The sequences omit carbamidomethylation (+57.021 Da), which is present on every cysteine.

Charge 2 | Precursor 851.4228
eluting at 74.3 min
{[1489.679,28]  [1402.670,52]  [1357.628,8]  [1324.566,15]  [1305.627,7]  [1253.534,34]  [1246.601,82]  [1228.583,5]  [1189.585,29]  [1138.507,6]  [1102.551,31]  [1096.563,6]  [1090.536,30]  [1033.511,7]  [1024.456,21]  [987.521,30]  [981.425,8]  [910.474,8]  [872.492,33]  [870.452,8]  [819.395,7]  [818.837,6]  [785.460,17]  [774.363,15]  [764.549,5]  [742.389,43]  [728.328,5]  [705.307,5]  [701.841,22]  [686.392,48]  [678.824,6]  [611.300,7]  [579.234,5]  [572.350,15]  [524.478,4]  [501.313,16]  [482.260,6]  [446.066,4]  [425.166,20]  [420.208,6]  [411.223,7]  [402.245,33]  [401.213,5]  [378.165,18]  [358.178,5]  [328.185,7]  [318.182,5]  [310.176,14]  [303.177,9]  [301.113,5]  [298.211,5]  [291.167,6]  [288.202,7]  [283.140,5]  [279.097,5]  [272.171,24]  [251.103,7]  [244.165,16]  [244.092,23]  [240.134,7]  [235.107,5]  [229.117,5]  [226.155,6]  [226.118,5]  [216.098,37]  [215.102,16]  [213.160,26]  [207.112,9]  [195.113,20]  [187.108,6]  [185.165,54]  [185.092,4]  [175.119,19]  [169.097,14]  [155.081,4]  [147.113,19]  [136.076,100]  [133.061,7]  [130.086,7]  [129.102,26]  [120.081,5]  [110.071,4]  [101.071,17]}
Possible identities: {"VIDQGSDDSVNAVNLR": "firm"}
Mods: none; Formula: C69H116N22O28; Monoisotopic mass: 1700.8329 Da; Error: -1.1 ppm; Bonds covered: 14 of 15; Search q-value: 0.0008
Fragment annotation: 101.071 is imm(Q); 175.119 is y1; 185.165 is a2; 213.160 is b2; 288.202 is y2; 301.113 is int DQG; 310.176 is b3-H2O; 328.185 is b3; 402.245 is y3; 501.313 is y4; 572.350 is y5; 678.824 is y13-H2O 2+; 686.392 is y6; 785.460 is y7; 872.492 is y8; 987.521 is y9; 1102.551 is y10; 1189.585 is y11; 1228.583 is y12-H2O; 1246.601 is y12; 1357.628 is y13-NH3; 1489.679 is y14

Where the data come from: Recorded for this sample: organism: microbial mat metagenome (Epsilon- and Gammaproteobacteria); material: filamentous microbial biofilm; setting: shallow-water marine gas vent, about 3 m depth; extract: total protein, Laemmli buffer and urea, in-gel trypsin digest; method: label-free nanoLC-MS/MS, C18, Q Exactive HF, data-dependent acquisition. Proteins were cut into peptides with trypsin.